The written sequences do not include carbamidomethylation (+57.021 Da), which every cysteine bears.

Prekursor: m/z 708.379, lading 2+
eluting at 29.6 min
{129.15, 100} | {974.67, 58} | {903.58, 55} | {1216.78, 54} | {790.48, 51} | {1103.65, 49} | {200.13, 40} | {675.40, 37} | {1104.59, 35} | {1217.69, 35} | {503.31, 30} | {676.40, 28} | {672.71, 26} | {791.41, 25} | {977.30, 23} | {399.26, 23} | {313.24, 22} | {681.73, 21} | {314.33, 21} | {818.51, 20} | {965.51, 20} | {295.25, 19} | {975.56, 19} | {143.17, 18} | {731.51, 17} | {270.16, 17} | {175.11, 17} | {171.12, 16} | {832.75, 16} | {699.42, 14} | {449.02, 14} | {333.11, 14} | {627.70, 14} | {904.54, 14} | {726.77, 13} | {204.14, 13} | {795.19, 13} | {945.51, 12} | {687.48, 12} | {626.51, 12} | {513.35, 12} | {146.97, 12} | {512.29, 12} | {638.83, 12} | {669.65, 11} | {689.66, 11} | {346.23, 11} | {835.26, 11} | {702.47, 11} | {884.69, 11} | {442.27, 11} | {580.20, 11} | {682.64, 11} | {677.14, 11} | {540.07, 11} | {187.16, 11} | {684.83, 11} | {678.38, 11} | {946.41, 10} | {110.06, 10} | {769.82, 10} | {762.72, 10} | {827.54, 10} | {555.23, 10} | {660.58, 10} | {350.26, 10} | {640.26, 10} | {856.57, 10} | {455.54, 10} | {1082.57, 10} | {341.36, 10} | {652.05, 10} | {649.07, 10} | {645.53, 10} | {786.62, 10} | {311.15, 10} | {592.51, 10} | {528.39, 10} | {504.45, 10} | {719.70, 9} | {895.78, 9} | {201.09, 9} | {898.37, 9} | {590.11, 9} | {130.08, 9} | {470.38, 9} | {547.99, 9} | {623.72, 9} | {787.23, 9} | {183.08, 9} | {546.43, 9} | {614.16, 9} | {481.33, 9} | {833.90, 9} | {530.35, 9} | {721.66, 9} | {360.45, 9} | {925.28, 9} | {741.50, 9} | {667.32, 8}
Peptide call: AKLEAIDGDAVSAR
Estimated confidence: 99%
Modifications: none | Calculated monoisotopic mass: 1414.7416 Da | Share of listed intensity explained: 39% | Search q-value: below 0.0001 | Taxon: Toxoplasma gondii | Observed mass: 1414.743 Da | Residues whose order the peaks leave open: A1-K2, G8-D9, A10-V11, S12-A13
Peak annotations:
| m/z | ion |
|---|---|
| 175.11 | y1+ |
| 183.08 | b2-NH3+ |
| 200.13 | b2+ |
| 295.25 | b3-H2O+ |
| 313.24 | b3+ |
| 333.11 | y3+ |
| 442.27 | b4+ |
| 503.31 | y5+ |
| 504.45 | y5+ isotope |
| 513.35 | b5+ |
| 626.51 | b6+ |
| 675.40 | y7+ |
| 699.42 | parent-H2O++ |
| 741.50 | b7+ |
| 790.48 | y8+ |
| 791.41 | y8+ isotope |
| 903.58 | y9+ |
| 904.54 | y9+ isotope |
| 974.67 | y10+ |
| 975.56 | y10+ isotope |
| 1103.65 | y11+ |
| 1104.59 | y11+ isotope |
| 1216.78 | y12+ |
| 1217.69 | y12+ isotope |

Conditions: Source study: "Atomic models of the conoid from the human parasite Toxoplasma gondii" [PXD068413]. The material is from Toxoplasma gondii. Proteins were cut into peptides with trypsin. The peptides were measured on Orbitrap Eclipse. Fragment tolerance: 0.5 m/z.